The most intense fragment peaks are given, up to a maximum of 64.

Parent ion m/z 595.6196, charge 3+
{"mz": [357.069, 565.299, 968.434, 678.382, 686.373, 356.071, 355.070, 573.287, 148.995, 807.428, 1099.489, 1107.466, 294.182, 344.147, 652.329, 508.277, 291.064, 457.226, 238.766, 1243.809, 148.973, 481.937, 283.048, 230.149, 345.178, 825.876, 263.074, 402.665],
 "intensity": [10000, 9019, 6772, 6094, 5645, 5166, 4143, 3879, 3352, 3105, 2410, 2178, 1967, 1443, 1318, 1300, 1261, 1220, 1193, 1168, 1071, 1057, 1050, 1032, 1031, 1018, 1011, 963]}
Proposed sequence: TKDDIIMC[+58.0055]EIGDVFK [99%]
Modified residues: carboxymethylation on C8; Calculated monoisotopic mass: 1783.8372 Da; Mass error: -0.1 ppm; Explained intensity: 60%; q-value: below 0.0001; Order not fixed by the main ion series: T1-K2, D4-I5, D12-V13, F14-K15
Annotation:
- y2 +FK, 294.182
- y4 +DV, 508.277
- y5 +G, 565.299
- y6 +I, 678.382
- y7 +E, 807.428
- y8 +C[+58.0055], 968.434
- y9 +M, 1099.489
- b2 +TK, 230.149
- b3 +D, 345.178
- b5 +DI, 573.287
- b6 +I, 686.373
- b9 +MC[+58.0055]E, 1107.466
- internal C[+58.0055]E, 291.064
- internal DDI, 344.147
- internal DDII, 457.226

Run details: Species sampled: Sus scrofa. Sample details: material: vocal fold; treatment: decellularized. The protease here was trypsin. Data acquired on Orbitrap Fusion.